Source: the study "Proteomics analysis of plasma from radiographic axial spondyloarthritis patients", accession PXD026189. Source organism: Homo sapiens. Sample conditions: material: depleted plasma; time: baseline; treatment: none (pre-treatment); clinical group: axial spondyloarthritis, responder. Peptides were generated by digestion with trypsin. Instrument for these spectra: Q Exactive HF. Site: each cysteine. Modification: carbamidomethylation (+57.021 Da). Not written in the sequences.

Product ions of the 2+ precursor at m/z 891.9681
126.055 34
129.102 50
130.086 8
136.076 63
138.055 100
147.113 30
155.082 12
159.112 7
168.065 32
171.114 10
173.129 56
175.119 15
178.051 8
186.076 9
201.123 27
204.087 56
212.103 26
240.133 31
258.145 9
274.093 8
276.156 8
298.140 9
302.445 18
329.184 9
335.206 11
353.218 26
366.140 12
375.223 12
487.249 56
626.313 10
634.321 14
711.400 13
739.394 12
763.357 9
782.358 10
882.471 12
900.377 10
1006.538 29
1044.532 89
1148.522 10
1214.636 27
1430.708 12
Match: (-17.03)-QKISEGLPALEFPNEK (0.99)
Mods: cyclisation to pyroglutamate on the N-terminus; Molecular formula: C81H127N19O26; Monoisotopic mass: 1781.9200 Da; Precursor error: +0.9 ppm; Backbone bonds with an ion: 10 of 15; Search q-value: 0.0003; Protein: Complement component C9 (C9, P02748); Position in protein: 544-559; Residues the ladder does not order: Q1-K2, S4-E5, P8-L10, P13-N14
Marked peaks: 129.102 is y1-H2O | 130.086 is y1-NH3 | 147.113 is y1 | 240.133 is b2 | 258.145 is y2-H2O | 276.156 is y2 | 335.206 is b3-H2O | 353.218 is b3 | 487.249 is y4 | 626.313 is b6 | 634.321 is y5 | 711.400 is a7 | 739.394 is b7 | 763.357 is y6 | 1044.532 is y9 | 1214.636 is y11 | 1430.708 is y13